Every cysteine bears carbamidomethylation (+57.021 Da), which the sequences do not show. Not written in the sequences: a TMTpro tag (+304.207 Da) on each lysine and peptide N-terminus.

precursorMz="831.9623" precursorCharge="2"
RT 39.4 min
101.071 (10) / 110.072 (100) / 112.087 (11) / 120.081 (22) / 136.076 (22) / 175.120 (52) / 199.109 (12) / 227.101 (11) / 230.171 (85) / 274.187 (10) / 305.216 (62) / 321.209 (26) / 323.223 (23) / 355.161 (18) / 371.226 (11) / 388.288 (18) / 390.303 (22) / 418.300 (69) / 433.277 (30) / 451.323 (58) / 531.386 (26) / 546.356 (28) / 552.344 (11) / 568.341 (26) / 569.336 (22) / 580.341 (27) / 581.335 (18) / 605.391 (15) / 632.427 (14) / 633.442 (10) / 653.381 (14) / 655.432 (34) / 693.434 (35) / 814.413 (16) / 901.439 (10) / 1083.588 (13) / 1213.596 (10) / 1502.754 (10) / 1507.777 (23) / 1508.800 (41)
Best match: LLTMSCSDK
Estimated probability: 99%
Not ruled out: none found
Modified residues: only the fixed ones
Precursor error: +7.4 ppm
Explained intensity: 25%
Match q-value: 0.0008
Source protein: Double-stranded RNA-specific editase 1 (Adarb1, Q91ZS8)
Species: Mus musculus
Peak identities: 305.216 cleaved tag, 390.303 a1, 418.300 b1, 451.323 y1, 531.386 b2, 632.427 b3, 653.381 y3

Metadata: The specimen is from Mus musculus. Sample conditions: material: medial prefrontal cortex. The digestion used trypsin. Acquired on Orbitrap Fusion Lumos.